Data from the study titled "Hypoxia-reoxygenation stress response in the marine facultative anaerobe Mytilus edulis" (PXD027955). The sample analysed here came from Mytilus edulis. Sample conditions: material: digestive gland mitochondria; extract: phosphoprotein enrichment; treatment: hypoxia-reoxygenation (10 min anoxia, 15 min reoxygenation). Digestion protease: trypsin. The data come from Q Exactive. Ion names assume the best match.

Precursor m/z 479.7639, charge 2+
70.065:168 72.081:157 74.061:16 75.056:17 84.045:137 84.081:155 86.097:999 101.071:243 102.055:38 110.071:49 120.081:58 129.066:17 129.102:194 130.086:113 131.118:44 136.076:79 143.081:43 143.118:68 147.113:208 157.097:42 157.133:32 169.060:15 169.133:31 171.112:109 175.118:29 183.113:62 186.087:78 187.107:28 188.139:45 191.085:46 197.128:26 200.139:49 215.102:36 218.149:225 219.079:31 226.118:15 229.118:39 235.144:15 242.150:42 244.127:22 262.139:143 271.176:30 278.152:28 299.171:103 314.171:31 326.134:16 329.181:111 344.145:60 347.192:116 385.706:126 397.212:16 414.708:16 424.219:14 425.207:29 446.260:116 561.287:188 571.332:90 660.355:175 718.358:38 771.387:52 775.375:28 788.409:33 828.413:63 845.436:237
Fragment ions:
* 147.113 = y1 +K
* 218.149 = y2 +A
* 347.192 = y3 +E
* 446.260 = y4 +V
* 561.287 = y5 +D
* 660.355 = y6 +V
* 788.409 = y7 +Q
* 845.436 = y8 +G
* 171.112 = b2 +LG
* 299.171 = b3 +Q
* 129.102 = y1-H2O
* 130.086 = y1-NH3
* 200.139 = y2-H2O
* 329.181 = y3-H2O
* 771.387 = y7-NH3
* 385.706 = y7-H2O++
* 828.413 = y8-NH3
* 414.708 = y8-NH3++
* 143.118 = a2
* 271.176 = a3
* 186.087 = internal GQ
* 187.107 = internal VD-CO
* 215.102 = internal VD
* 229.118 = internal VE
* 314.171 = internal VDV
* 326.134 = internal DVE-H2O
* 344.145 = internal DVE
* 72.081 = Imm-V
* 84.045 = Imm-E-H2O
* 84.081 = Imm-K-NH3
* 86.097 = Imm-L/I
* 101.071 = Imm-Q
* 102.055 = Imm-E
Proposed peptide: LGQVDVEAK
Certainty: 0.99
Elemental formula: C41H71N11O15 | Calculated monoisotopic mass: 957.5131 Da | Precursor error: +0.1 ppm | Share of listed intensity explained: 77% | Source protein: Small ribosomal subunit protein uS9m (MEDL_66550, A0A8S3VC88) | Position in protein: 334-342 | Protein's organism: Mytilus edulis | Order not shown by the fragments: none